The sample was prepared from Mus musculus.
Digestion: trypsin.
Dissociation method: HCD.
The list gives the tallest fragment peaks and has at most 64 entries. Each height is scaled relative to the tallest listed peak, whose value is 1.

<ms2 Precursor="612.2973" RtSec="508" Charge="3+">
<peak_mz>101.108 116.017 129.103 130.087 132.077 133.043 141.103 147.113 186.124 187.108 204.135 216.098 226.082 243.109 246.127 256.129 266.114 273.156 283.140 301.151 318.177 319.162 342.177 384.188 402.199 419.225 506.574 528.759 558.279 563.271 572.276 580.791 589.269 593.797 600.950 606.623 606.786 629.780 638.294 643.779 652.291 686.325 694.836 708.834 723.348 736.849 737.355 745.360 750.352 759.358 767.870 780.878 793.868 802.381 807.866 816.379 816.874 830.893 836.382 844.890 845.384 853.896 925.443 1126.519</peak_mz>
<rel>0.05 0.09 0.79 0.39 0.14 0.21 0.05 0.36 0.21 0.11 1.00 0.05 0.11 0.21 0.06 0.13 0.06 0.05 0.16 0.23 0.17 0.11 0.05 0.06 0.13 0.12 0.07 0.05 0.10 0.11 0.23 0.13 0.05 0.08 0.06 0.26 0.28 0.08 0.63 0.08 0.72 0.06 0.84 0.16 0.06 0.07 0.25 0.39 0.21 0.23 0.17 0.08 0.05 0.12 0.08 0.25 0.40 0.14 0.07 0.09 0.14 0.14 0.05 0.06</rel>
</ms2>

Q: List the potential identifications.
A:
  NQVRRC(cam)QGGSC(cam)ITNGK | 99%

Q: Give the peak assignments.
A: 147.113: y1 | 204.135: y2 | 318.177: y3 | 419.225: y4 | 243.109: b2 | 342.177: b3 | 528.759: b9²⁺ | 572.276: b10²⁺ | 652.291: b11²⁺ | 708.834: b12²⁺ | 759.358: b13²⁺ | 816.379: b14²⁺ | 844.890: b15²⁺ | 129.103: y1-H2O | 130.087: y1-NH3 | 186.124: y2-H2O | 187.108: y2-NH3 | 301.151: y3-NH3 | 402.199: y4-NH3 | 226.082: b2-NH3 | 925.443: b7-NH3 | 1126.519: b10-NH3 | 563.271: b10-H2O²⁺ | 643.779: b11-NH3²⁺ | 750.352: b13-H2O²⁺ | 807.866: b14-NH3²⁺ | 606.623: parent-NH3³⁺ | 216.098: int. TN | 101.108: K immonium | 133.043: C(cam) immonium | 816.874: b14²⁺ isotope

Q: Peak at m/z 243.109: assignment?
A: The peak at m/z 243.109 comes from b2, that is, the first 2 residues (NQ), charge 1+.

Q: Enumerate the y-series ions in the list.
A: y1, y2, y3 and y4.

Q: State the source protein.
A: Calcium-activated chloride channel regulator 1 (Clca1, Q9D7Z6), residues 195 to 210.